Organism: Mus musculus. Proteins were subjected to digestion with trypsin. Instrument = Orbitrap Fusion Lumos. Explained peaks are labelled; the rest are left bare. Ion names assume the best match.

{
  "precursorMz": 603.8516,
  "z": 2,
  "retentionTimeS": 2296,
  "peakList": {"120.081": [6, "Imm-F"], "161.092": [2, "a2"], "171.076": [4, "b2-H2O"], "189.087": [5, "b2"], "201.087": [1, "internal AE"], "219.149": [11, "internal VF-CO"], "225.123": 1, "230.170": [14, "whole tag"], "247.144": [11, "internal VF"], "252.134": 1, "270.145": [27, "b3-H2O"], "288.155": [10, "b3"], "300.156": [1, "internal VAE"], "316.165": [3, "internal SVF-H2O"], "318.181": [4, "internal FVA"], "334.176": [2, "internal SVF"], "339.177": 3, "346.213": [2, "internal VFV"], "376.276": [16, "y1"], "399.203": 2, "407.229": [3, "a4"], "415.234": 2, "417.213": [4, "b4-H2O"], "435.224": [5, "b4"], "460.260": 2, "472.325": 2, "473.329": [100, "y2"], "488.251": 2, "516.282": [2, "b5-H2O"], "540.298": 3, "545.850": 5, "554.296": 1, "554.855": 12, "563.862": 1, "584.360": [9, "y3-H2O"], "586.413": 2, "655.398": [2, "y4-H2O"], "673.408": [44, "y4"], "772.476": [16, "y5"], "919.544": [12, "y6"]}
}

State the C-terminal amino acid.
Lysine, i.e. K.

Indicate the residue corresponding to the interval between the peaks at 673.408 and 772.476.
Delta = 99.068; match: valine (V) (residue mass 99.068).

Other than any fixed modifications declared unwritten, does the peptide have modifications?
Yes, it bears a TMT 6/10/11-plex tag on K9.

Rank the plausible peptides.
TSVFVAEPK(tmt) (secure, 99%)

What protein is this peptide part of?
Myosin-2 (Myh2, G3UW82), residues 36 to 44 (other genes whose proteins hold it: 1).

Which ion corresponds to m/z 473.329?
mz=473.329; ion=y2; description=the last 2 residues (PK), charge 1+